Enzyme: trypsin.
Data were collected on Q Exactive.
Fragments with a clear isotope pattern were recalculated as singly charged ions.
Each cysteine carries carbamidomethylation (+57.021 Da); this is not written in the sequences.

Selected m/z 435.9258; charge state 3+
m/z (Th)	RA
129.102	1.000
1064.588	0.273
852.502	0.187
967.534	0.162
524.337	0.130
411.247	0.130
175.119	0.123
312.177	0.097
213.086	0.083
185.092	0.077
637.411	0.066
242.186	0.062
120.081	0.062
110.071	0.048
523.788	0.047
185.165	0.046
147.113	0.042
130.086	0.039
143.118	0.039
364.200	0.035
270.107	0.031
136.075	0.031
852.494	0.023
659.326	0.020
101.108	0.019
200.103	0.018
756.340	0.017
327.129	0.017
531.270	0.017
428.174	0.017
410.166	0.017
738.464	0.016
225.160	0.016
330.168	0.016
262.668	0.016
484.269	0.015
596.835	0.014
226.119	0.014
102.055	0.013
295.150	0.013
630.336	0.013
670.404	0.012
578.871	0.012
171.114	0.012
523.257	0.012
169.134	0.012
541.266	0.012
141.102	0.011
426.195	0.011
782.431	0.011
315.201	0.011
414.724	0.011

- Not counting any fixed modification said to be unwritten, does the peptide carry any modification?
  No reportable modification.

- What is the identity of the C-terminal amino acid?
  Arginine (R).

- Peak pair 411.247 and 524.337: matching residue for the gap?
  Observed difference: 113.090. Matching residue: leucine or isoleucine (L/I). Residue mass: 113.084.

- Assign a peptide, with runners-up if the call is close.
  LKPDGGTLLVHR
How sure: 0.99
Runners-up: none

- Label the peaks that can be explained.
  m/z 175.119: y1
m/z 312.177: y2
m/z 411.247: y3
m/z 524.337: y4
m/z 262.668: y4(2+)
m/z 637.411: y5
m/z 738.464: y6
m/z 852.502: y8
m/z 967.534: y9
m/z 484.269: y9(2+)
m/z 1064.588: y10
m/z 596.835: y11(2+)
m/z 242.186: b2
m/z 782.431: b8
m/z 295.150: y2-NH3
m/z 523.788: y10-H2O(2+)
m/z 225.160: b2-NH3
m/z 185.092: PD-CO internal
m/z 213.086: PD internal
m/z 270.107: PDG internal
m/z 327.129: PDGG internal
m/z 428.174: PDGGT internal
m/z 101.108: imm(K)
m/z 110.071: imm(H)

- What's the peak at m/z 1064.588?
  Identity of m/z 1064.588: y10 - the last 10 residues (PDGGTLLVHR), charge 1+.

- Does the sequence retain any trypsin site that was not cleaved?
  None.

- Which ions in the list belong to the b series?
  b2 and b8.

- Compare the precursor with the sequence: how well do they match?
  Calculated m/z 435.9261 implies an error of -0.7 ppm.